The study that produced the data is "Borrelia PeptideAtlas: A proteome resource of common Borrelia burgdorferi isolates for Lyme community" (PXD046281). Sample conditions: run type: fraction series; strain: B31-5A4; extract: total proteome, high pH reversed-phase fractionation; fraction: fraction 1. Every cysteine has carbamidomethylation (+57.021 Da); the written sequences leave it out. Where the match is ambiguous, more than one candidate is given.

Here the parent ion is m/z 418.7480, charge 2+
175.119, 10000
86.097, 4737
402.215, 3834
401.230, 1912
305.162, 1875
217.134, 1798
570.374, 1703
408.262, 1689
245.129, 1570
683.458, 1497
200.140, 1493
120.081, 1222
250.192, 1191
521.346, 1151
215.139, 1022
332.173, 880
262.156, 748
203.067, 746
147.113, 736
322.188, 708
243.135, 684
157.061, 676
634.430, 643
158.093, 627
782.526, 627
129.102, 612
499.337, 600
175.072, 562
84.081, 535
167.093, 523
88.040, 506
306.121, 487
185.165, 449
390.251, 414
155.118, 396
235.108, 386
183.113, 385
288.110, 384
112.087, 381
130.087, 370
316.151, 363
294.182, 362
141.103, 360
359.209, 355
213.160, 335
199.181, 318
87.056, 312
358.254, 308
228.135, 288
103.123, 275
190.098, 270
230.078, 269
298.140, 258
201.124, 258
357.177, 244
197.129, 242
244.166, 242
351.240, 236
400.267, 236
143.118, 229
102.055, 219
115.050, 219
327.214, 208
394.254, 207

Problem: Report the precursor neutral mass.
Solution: Using (m/z − 1.00728) × 2, the mass is 835.481 Da.

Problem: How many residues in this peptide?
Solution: A total of 7 residues.

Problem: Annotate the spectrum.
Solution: L/I immonium (86.10), F immonium (120.08), y4 (521.35), b2 (203.07), y1 (147.11), y5 (634.43), y1-H2O (129.10), a2 (175.07), K-NH3 immonium (84.08), y1-NH3 (130.09), b3 (316.15), y2 (294.18), b3-H2O (298.14)

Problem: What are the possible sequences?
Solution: SN[+0.9840]IKVFK
Confidence: high

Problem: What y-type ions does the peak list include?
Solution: y1, y2, y4 and y5.

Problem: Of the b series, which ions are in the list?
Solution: b2 and b3.

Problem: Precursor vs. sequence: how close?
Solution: Theoretical m/z 418.7475; mass error +1.3 ppm.